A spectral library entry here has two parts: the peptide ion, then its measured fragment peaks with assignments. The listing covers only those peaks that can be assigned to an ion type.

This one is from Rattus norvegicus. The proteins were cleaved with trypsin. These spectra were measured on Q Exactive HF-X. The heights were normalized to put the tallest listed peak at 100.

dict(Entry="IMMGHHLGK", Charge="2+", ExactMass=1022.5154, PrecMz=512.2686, Mz=np.array([86.097,217.137,779.398,245.132,104.053,648.357,454.277,204.134,129.102,455.722,910.439,251.150,463.187,317.218,84.081,390.203,707.309,591.336,147.113,110.071,326.127,332.146,679.315,436.265,275.125,130.086]), RelativeIntensity=np.array([100,98,33,24,22,20,18,17,12,11,10,10,10,10,9,9,8,7,7,7,6,6,5,5,4,4]), annotation=["Imm-L/I","a2","y7","b2","Imm-M","y6","y4","y2","y1-H2O","y8^2","y8","HL internal","MGHH internal","y3","Imm-K-NH3","y7^2","b6","y5","y1","Imm-H","MGH internal","GHH internal","a6","y4-H2O","HH internal","y1-NH3"])
Assignment confidence: 0.90